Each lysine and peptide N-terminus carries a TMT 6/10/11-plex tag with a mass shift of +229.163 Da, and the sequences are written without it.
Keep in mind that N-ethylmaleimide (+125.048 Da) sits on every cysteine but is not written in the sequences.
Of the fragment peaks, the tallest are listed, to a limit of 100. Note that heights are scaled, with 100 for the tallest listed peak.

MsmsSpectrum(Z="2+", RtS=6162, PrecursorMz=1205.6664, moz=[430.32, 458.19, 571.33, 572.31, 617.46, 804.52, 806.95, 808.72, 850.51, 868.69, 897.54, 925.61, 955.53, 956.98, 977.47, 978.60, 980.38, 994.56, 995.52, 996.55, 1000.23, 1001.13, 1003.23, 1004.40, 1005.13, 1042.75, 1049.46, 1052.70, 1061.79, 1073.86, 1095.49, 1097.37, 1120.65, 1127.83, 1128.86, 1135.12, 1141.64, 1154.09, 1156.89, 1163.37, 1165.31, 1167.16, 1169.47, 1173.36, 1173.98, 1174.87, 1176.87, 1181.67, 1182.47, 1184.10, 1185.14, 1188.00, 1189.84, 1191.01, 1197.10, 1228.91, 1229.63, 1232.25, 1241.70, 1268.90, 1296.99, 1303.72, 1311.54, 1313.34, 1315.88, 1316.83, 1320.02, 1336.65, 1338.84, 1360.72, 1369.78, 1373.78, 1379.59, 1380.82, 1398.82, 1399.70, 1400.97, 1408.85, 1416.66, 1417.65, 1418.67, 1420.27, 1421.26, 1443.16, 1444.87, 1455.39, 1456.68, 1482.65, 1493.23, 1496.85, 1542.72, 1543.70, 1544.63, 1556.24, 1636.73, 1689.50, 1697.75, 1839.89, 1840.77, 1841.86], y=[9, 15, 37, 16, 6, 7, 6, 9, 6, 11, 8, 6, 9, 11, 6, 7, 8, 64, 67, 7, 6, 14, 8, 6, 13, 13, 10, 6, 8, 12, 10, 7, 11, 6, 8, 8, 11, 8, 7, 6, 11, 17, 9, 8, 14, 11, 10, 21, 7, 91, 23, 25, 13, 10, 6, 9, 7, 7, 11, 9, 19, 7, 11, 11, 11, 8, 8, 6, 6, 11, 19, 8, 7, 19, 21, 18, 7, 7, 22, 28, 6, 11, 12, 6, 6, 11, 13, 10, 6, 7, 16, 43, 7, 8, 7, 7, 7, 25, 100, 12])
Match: DLLPTVSSWSTPPPSSLAGLR
Conf.: 90%
Elemental formula: C106[13C]4H177N26[15N]O33; Calculated mass: 2409.3107 Da; Precursor mass error: +3.1 ppm; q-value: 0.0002; Species: Mus musculus; Observed mass: 2409.318 Da
Interpreted peaks: [(430.32, "a2"), (458.19, "b2"), (571.33, "b3"), (572.31, "b3 M+1"), (850.51, "b6-H2O"), (897.54, "y9"), (955.53, "b7"), (977.47, "y10-NH3"), (994.56, "y10"), (1095.49, "y11"), (1416.66, "b11"), (1542.72, "y15"), (1839.89, "y18")]

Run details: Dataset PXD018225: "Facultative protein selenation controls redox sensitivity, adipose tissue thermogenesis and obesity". The sample was sourced from Mus musculus. The protease here was trypsin. Run on LTQ Orbitrap Velos, fragmented with CID. Fragment tolerance: 0.5 m/z.